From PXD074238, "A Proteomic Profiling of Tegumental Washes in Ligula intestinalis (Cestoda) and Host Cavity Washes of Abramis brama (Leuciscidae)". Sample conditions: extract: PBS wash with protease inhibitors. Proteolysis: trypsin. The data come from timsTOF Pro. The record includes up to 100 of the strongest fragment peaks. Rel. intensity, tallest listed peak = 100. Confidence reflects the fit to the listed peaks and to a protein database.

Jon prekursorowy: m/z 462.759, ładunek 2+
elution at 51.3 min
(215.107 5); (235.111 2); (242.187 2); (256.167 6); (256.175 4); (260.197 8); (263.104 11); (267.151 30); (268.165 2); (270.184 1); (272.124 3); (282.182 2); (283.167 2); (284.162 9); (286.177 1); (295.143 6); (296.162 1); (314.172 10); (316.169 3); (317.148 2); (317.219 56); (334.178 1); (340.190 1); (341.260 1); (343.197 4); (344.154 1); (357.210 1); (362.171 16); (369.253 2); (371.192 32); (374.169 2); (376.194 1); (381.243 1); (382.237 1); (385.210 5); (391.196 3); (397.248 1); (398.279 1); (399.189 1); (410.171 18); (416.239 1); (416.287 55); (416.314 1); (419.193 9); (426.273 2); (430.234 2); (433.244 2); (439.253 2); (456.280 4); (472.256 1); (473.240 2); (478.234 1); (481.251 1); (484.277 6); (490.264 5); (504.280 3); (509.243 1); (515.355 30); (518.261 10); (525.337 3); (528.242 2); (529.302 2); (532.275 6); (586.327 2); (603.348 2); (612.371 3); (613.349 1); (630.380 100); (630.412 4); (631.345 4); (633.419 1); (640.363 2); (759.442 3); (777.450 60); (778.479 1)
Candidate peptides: {"FFDVVGLK": 0.99}
Modified residues: none | Elemental formula: C46H69N9O11 | Monoisotopic mass: 923.5117 Da | Explained intensity: 76%
Matched peaks: 242.19 -> y(2)-18; 256.17 -> int VVG; 260.20 -> y(2); 263.10 -> int FD; 267.15 -> a(2); 270.18 -> int VGL; 295.14 -> b(2); 314.17 -> int DVV; 317.22 -> y(3); 362.17 -> int FDV; 371.19 -> int DVVG; 398.28 -> y(4)-18; 410.17 -> b(3); 416.29 -> y(4); 509.24 -> b(4); 515.36 -> y(5); 612.37 -> y(6)-18; 613.35 -> y(6)-17; 630.38 -> y(6); 759.44 -> y(7)-18; 777.45 -> y(7)